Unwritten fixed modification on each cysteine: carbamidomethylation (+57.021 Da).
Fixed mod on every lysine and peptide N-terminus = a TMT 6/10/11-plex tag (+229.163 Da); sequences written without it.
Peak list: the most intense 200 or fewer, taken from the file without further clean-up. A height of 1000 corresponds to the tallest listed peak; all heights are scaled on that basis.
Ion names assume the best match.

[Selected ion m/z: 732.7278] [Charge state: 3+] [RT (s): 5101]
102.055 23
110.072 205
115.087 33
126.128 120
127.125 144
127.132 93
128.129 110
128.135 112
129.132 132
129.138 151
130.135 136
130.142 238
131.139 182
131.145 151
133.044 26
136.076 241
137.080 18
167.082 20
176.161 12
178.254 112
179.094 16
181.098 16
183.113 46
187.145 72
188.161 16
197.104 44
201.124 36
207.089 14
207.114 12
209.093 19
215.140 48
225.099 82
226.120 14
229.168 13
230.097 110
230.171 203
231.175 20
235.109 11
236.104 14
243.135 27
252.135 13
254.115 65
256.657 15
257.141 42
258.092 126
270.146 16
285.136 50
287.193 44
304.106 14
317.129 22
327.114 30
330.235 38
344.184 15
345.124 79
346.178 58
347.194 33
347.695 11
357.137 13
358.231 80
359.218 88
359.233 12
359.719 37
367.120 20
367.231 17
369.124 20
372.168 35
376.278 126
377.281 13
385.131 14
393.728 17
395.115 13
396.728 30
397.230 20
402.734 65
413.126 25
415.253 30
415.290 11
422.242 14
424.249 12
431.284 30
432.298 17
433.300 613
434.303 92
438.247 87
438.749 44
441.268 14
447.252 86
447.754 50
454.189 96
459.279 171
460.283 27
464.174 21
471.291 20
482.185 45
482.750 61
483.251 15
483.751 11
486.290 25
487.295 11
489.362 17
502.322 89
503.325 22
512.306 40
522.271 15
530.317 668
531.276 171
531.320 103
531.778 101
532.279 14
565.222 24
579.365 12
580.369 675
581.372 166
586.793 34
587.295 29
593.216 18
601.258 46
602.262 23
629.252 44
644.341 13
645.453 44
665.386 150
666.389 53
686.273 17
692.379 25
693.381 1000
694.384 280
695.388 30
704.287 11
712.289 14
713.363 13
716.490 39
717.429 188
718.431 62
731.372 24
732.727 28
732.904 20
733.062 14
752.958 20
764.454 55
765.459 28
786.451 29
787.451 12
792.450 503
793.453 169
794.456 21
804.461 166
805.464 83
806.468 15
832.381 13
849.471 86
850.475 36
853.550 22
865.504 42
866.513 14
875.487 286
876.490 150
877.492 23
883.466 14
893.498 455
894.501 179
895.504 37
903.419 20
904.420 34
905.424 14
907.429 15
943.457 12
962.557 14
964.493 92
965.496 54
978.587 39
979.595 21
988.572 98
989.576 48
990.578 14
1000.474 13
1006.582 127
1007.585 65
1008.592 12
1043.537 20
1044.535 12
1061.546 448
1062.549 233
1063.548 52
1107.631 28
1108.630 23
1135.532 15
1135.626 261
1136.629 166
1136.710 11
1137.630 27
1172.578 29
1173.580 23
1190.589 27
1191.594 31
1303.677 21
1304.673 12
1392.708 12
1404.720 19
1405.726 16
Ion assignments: y(1) 376.278, y(2) 433.300, y(3) 580.369, y(4) 717.429, y(4) 2+ 359.218, y(5) 804.461, y(5) 2+ 402.734, y(6) 964.493, y(6) 2+ 482.750, y(7) 1061.546, y(7) 2+ 531.276, y(8) 1190.589, y(9) 1303.677, y(10) 1404.720, b(1) 287.193, b(2) 358.231, b(3) 459.279, b(4) 530.317, b(5) 693.381, b(6) 792.450, b(7) 893.498, b(8) 1006.582, b(9) 1135.626, b(11) 1392.708, y(2)-H2O 415.290, y(5)-H2O 786.451, y(5)-H2O 2+ 393.728, y(7)-H2O 1043.537, y(7)-H2O 2+ 522.271, y(8)-H2O 1172.578, y(8)-H2O 2+ 586.793, b(3)-H2O 441.268, b(4)-H2O 512.306, b(7)-H2O 875.487, b(8)-H2O 988.572, a(2) 330.235, a(3) 431.284, a(4) 502.322, a(5) 665.386, a(6) 764.454, a(7) 865.504, a(8) 978.587, a(9) 1107.631, prec 3+ 732.727, internal VT-H2O 183.113, internal TL-CO 187.145, internal SH-CO 197.104, internal VT 201.124, internal SH-H2O 207.089, internal AY-CO 207.114, internal TL 215.140, internal SH 225.099, internal PC-CO 230.097, internal AY 235.109, internal LE 243.135, internal HF-CO 257.141, internal PC 258.092, internal HF 285.136, internal PCS-H2O 327.114, internal TLE 344.184, internal PCS 345.124, internal CSH-H2O 367.120, internal SHF 372.168, internal CSH 385.131, internal PCSH 482.185, internal PCSHF 629.252, internal PCSHFG 686.273, E immonium 102.055, H immonium 110.072, C(cam) immonium 133.044, Y immonium 136.076, whole tag 230.171, reporter ion 126.128, reporter ion 127.125, reporter ion 127.132, reporter ion 128.129, reporter ion 128.135, reporter ion 129.132, reporter ion 129.138, reporter ion 130.135, reporter ion 130.142, reporter ion 131.139, reporter ion 131.145, Y immonium M+1 137.080, whole tag M+1 231.175, b(2) M+1 359.233, y(4) 2+ M+1 359.719, y(1) M+1 377.281, y(2) M+1 434.303, b(3) M+1 460.283, y(6) 2+ M+1 483.251, y(6) 2+ M+2 483.751, a(4) M+1 503.325, b(4) M+1 531.320, y(7) 2+ M+1 531.778, y(7) 2+ M+2 532.279, y(3) M+1 581.372, y(8)-H2O 2+ M+1 587.295, a(5) M+1 666.389, b(5) M+1 694.384, b(5) M+2 695.388, y(4) M+1 718.431, prec 3+ M+1 733.062, a(6) M+1 765.459, y(5)-H2O M+1 787.451, b(6) M+1 793.453, b(6) M+2 794.456, y(5) M+1 805.464, y(5) M+2 806.468, a(7) M+1 866.513, b(7)-H2O M+1 876.490, b(7)-H2O M+2 877.492, b(7) M+1 894.501, b(7) M+2 895.504, y(6) M+1 965.496, a(8) M+1 979.595, b(8)-H2O M+1 989.576, b(8)-H2O M+2 990.578, b(8) M+1 1007.585, b(8) M+2 1008.592, y(7)-H2O M+1 1044.535, y(7) M+1 1062.549, y(7) M+2 1063.548, a(9) M+1 1108.630, b(9) M+1 1136.629, b(9) M+2 1137.630, y(8)-H2O M+1 1173.580, y(8) M+1 1191.594, y(9) M+1 1304.673, y(10) M+1 1405.726
Match: GATAYVTLEPCSHFGK
Confidence: 0.99
Mods: only the fixed ones | Error: +7.5 ppm | Intensity explained: 88% | Source protein: Riboflavin biosynthesis protein RibD (Dhaf_2808, B8FXB3) | Protein's organism: Desulfitobacterium hafniense | Observed mass: 2195.162 Da | Residues whose order the peaks leave open: none

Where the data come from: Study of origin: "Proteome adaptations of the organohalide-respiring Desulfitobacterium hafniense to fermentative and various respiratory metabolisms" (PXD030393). Sample species: Desulfitobacterium hafniense DCB-2. Sample details: strain: DCB-2; material: cells; extract: OFF-Gel peptide fraction; fraction: 09. Protein cleavage by trypsin. Note that the data were acquired on Orbitrap Fusion Lumos with HCD fragmentation.